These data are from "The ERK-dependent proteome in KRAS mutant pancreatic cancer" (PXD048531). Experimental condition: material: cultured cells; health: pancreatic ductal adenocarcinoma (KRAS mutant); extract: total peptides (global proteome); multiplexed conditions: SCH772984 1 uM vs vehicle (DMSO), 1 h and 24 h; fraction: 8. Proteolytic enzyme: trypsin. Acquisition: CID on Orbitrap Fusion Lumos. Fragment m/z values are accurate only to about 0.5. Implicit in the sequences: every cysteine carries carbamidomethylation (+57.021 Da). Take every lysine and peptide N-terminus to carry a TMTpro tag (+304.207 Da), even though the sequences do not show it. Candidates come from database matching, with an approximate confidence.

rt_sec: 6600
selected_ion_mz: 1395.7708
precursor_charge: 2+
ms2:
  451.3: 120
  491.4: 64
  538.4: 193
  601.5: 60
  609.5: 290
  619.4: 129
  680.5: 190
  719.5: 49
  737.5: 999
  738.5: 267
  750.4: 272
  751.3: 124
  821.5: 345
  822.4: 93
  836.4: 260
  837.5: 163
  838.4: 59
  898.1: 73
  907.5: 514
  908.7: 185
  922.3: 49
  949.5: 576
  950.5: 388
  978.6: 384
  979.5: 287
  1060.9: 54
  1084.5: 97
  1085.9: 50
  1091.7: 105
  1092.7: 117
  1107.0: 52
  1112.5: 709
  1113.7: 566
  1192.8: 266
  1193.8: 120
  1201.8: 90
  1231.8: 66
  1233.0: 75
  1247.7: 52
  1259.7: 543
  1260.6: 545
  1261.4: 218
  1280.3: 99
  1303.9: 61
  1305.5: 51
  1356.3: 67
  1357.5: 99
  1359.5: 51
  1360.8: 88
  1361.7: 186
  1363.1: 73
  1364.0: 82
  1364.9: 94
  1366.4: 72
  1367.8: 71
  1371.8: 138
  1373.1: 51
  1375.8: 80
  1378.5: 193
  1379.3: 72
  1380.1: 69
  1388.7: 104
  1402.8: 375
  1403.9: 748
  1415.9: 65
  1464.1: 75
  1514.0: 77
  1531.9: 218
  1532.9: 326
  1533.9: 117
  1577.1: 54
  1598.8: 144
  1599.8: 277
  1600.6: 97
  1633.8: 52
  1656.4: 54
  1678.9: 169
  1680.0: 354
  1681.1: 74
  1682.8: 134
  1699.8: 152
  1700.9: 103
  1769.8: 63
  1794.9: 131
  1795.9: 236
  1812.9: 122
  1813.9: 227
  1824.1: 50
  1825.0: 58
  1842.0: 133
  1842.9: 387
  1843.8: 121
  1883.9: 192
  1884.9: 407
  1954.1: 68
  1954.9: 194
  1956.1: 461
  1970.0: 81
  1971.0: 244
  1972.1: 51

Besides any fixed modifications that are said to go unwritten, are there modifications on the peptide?
No reportable modification.

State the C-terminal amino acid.
Lysine, K.

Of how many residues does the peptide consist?
Peptide length = 21 residues.

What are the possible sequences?
VSQMAQYFEPLTLAAVGAASK
Estimated confidence: 99%

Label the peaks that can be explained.
737.5 = y5; 1112.5 = b7; 949.5 = b6; 1113.7 = b7+i; 1259.7 = b8; 907.5 = y7; 950.5 = b6+i; 978.6 = y8; 1402.8 = y12; 821.5 = b5; 609.5 = y3; 979.5 = y8+i; 750.4 = b4; 738.5 = y5+i; 1192.8 = y10; 836.4 = y6; 1795.9 = b13-NH3; 1531.9 = y13; 1954.9 = b15; 538.4 = y2; 1883.9 = b14; 680.5 = y4; 1678.9 = y14; 837.5 = y6+i; 1699.8 = b12; 1598.8 = b11; 1371.8 = b9-NH3; 1682.8 = b12-NH3; 1842.0 = y15; 1794.9 = b13-H2O; 619.4 = b3; 751.3 = b4+i; 1812.9 = b13; 1193.8 = y10+i; 451.3 = y1; 1091.7 = y9; 1388.7 = b9; 1700.9 = b12+i; 1084.5 = a7; 822.4 = b5+i; 1360.8 = a9; 1970.0 = y16; 1514.0 = y13-H2O; 1231.8 = a8; 491.4 = b2; 601.5 = b3-H2O; 1824.1 = y15-H2O; 719.5 = y5-H2O

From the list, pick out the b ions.
b2, b3, b4, b5, b6, b7, b8, b9, b11, b12, b13, b14 and b15.

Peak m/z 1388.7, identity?
Ion: b9. m/z: 1388.7. Corresponds to the first 9 residues (VSQMAQYFE), charge 1+.